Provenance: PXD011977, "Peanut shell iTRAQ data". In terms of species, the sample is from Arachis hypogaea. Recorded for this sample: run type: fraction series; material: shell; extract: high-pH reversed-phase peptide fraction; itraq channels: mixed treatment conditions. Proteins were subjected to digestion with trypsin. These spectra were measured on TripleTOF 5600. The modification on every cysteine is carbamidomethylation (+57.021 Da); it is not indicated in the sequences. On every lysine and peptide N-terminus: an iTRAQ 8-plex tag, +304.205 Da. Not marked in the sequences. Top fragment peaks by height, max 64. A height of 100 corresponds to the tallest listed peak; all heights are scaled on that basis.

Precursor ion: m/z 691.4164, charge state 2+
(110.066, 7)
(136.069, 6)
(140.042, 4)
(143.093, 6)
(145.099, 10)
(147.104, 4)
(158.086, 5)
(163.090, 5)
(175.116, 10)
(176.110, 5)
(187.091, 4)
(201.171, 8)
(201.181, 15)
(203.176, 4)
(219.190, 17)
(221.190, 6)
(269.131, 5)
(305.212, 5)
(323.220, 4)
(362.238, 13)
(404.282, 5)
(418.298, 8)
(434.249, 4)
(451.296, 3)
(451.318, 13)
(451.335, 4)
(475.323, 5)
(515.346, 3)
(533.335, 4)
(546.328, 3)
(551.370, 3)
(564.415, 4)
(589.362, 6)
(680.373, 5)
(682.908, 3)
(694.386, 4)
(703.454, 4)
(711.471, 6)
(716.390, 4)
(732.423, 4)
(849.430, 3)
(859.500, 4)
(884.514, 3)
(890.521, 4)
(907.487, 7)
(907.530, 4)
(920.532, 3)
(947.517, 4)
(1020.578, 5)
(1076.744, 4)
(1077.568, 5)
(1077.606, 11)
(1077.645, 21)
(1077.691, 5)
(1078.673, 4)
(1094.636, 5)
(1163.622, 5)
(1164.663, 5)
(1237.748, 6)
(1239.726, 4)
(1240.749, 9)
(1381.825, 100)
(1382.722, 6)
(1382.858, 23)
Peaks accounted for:
y1	175.12
tag ion	305.21
b1	362.24
b2	475.32
b3	589.36
y5	680.37
precursor-NH3++	682.91
y7	907.49
y8	1020.58
b7-NH3	1077.61
b7	1094.64
Top candidate: GINITYQIR [probable, 90%]
Precursor mass error: +10.9 ppm | Matched intensity: 15% | Bonds covered: 6 of 8 | Order taken from the database: T5-Q7